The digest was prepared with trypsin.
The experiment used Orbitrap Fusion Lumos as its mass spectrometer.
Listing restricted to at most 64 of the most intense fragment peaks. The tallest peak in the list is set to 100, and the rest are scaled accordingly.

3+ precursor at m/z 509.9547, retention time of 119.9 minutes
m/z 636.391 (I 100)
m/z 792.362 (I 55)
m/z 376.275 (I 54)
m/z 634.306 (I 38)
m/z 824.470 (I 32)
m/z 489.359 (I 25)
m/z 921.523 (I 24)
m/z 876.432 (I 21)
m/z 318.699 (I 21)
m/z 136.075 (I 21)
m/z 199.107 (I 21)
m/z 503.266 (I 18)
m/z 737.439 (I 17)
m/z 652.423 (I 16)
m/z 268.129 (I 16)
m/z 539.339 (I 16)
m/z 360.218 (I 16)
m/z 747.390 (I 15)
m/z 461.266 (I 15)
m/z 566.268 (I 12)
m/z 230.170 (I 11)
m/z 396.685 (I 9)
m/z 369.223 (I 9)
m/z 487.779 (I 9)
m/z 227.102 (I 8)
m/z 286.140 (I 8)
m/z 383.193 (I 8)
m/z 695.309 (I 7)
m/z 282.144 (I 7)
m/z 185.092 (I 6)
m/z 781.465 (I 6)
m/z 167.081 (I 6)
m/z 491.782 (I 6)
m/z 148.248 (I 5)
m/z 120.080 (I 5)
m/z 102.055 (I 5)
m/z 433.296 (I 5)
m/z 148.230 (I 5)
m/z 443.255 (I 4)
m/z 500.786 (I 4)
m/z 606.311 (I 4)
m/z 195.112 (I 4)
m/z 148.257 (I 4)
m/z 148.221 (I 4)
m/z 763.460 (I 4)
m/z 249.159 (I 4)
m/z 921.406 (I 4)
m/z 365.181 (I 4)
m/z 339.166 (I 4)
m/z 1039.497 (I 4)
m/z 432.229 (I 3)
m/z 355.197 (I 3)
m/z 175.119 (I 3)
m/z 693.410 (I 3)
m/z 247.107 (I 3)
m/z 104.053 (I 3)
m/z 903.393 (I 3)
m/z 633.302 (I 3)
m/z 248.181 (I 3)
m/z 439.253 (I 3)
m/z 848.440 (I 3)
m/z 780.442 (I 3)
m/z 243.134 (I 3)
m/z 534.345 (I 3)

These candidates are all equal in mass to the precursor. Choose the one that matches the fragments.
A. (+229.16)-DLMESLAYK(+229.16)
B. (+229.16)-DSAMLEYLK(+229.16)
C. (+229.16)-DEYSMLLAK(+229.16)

B fits best.

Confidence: 0.99
Assignments: imm(E) (102.055) | imm(M) (104.053) | imm(Y) (136.075) | tag ion (230.170) | y1 (376.275) | b2 (432.229) | y2 (489.359) | b3 (503.266) | a4 (606.311) | b4 (634.306) | y3 (652.423) | b5 (747.390) | y4-H2O (763.460) | y4 (781.465) | a6 (848.440) | b6 (876.432) | b7 (1039.497)